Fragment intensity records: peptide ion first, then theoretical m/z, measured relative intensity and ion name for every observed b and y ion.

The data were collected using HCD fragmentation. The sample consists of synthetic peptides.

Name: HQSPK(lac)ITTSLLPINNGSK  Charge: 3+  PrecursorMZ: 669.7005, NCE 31
[
147.113, 70 = y1
234.145, 30 = y2
260.130, 2 = y5^2
266.125, 80 = b2
291.166, 29 = y3
325.666, 99 = b5^2
353.157, 50 = b3
365.198, 245 = y7^2
382.208, 99 = b6^2
405.209, 53 = y4
421.740, 101 = y8^2
432.732, 200 = b7^2
519.252, 167 = y5
526.772, 21 = b9^2
572.322, 8 = y11^2
583.314, 8 = b10^2
632.336, 63 = y6
639.856, 15 = b11^2
650.326, 182 = b5
729.389, 999 = y7
763.410, 195 = b6
779.446, 8 = y14^2
842.473, 183 = y8
864.457, 64 = b7
955.557, 30 = y9
1042.589, 51 = y10
1052.537, 122 = b9
1143.637, 23 = y11
1165.621, 67 = b10
1244.684, 12 = y12
1278.705, 3 = b11
]

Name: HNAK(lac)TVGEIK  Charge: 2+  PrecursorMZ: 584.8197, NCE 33
[
147.113, 999 = y1
252.109, 470 = b2
260.197, 405 = y2
323.146, 84 = b3
390.704, 66 = b7^2
446.261, 257 = y4
455.225, 50 = b8^2
516.290, 31 = y9^2
523.262, 242 = b4
545.329, 133 = y5
624.310, 122 = b5
646.377, 176 = y6
723.378, 74 = b6
780.400, 238 = b7
846.493, 124 = y7
909.442, 617 = b8
917.530, 383 = y8
1022.527, 97 = b9
1031.573, 542 = y9
]

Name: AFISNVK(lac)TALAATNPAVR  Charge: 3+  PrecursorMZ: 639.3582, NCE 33
[
175.119, 254 = y1
219.113, 421 = b2
221.642, 56 = y4^2
274.187, 22 = y2
329.188, 44 = y6^2
332.197, 108 = b3
345.224, 34 = y3
416.732, 41 = b7^2
419.229, 48 = b4
442.277, 535 = y4
467.256, 62 = b8^2
502.774, 29 = b9^2
533.272, 25 = b5
556.320, 340 = y5
559.316, 19 = b10^2
632.340, 134 = b6
657.368, 576 = y6
728.405, 810 = y7
786.425, 100 = b15^2
799.442, 999 = y8
832.456, 49 = b7
912.526, 309 = y9
933.504, 61 = b8
983.563, 145 = y10
1004.541, 125 = b9
1084.611, 194 = y11
1117.625, 31 = b10
1284.727, 43 = y12
]

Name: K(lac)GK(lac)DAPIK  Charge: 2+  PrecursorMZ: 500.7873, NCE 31
[
147.113, 999 = y1
258.145, 377 = b2
260.197, 171 = y2
287.148, 34 = b4^2
322.666, 28 = b5^2
357.250, 424 = y3
371.193, 291 = b6^2
428.287, 349 = y4
458.261, 302 = b3
543.314, 230 = y5
573.288, 184 = b4
644.325, 405 = b5
741.378, 90 = b6
743.430, 194 = y6
800.451, 726 = y7
854.462, 79 = b7
]

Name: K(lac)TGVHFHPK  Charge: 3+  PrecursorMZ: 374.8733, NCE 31
[
147.113, 358 = y1
244.166, 999 = y2
264.650, 15 = y4^2
298.164, 99 = b5^2
302.171, 234 = b2
333.180, 484 = y5^2
359.193, 153 = b3
371.698, 9 = b6^2
381.224, 99 = y3
382.714, 86 = y6^2
411.224, 310 = y7^2
440.227, 178 = b7^2
458.261, 121 = b4
461.748, 558 = y8^2
488.754, 15 = b8^2
528.293, 195 = y4
595.320, 77 = b5
665.352, 147 = y5
742.388, 109 = b6
821.442, 8 = y7
879.447, 9 = b7
]

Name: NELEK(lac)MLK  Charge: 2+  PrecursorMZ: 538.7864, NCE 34
[
147.113, 485 = y1
244.093, 539 = b2
260.197, 241 = y2
357.177, 145 = b3
391.237, 294 = y3
591.353, 464 = y4
720.396, 904 = y5
833.480, 999 = y6
962.523, 94 = y7
]